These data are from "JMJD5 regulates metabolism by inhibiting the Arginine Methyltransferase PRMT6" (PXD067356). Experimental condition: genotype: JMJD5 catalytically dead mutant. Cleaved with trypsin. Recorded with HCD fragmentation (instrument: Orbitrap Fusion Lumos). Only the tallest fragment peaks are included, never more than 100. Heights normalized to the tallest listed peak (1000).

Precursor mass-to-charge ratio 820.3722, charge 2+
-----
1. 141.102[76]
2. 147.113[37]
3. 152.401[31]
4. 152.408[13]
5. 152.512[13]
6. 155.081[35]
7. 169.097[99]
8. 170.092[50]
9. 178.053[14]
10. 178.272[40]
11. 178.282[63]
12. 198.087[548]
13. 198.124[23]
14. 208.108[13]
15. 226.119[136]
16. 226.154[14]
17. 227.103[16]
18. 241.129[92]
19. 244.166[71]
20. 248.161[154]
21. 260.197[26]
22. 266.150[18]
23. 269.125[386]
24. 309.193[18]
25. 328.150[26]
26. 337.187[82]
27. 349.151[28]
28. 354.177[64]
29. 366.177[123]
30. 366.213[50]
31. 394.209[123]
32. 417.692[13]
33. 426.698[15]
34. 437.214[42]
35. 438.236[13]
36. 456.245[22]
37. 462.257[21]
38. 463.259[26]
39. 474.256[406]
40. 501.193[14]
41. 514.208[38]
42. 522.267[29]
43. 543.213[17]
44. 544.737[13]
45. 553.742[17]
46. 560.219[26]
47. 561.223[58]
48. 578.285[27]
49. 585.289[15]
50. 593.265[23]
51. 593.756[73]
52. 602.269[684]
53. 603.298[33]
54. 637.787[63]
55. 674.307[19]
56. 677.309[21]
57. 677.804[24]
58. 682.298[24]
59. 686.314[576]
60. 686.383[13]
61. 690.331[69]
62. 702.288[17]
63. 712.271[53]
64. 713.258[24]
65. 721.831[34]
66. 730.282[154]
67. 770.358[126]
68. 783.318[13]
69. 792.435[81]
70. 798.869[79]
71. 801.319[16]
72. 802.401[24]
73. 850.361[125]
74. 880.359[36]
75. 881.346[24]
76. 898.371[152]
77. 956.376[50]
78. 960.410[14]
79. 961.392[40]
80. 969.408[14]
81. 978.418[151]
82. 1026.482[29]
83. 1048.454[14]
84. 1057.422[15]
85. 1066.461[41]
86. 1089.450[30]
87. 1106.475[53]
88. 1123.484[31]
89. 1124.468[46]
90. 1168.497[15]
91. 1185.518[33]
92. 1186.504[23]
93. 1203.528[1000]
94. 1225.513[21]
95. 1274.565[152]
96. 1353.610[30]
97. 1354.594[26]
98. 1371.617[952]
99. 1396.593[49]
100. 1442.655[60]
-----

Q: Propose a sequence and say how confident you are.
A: [Carbamyl]-GPAPAPQQC[Carbamidomethyl]SEPETK
Probability correct: 90%

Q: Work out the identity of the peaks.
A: 141.102 -> internal PA-CO, 147.113 -> y1+, 169.097 -> internal PA, 170.092 -> a2+, 198.087 -> b2+, 198.124 -> internal PQ-CO, 226.119 -> internal PQ, 227.103 -> internal EP, 241.129 -> a3+, 248.161 -> y2+, 266.150 -> internal PAP, 269.125 -> b3+, 328.150 -> internal PET, 337.187 -> internal PAPA, 354.177 -> internal PQQ, 366.177 -> b4+, 394.209 -> internal PAPQ, 437.214 -> b5+, 456.245 -> y4-H2O+, 474.256 -> y4+, 514.208 -> internal PQQC[Carbamidomethyl], 522.267 -> internal PAPQQ, 544.737 -> y9-H2O++, 553.742 -> y9++, 585.289 -> y5-H2O+, 593.265 -> y10-H2O++, 593.756 -> y10-NH3++, 602.269 -> y10++, 603.298 -> y5+, 637.787 -> y11++, 677.309 -> y12-H2O++, 677.804 -> y12-NH3++, 682.298 -> internal PAPQQC[Carbamidomethyl], 686.314 -> y12++, 690.331 -> y6+, 721.831 -> y13++, 730.282 -> internal PQQC[Carbamidomethyl]SE, 770.358 -> y14++, 850.361 -> y7+, 960.410 -> y8-H2O+, 961.392 -> y8-NH3+, 978.418 -> y8+, 1089.450 -> y9-NH3+, 1106.475 -> y9+, 1185.518 -> y10-H2O+, 1186.504 -> y10-NH3+, 1203.528 -> y10+, 1274.565 -> y11+, 1353.610 -> y12-H2O+, 1354.594 -> y12-NH3+, 1371.617 -> y12+, 1442.655 -> y13+

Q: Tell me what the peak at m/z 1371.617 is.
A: m/z 1371.617 is due to y12+, that is, the last 12 residues (PAPQQCSEPETK), charge 1+.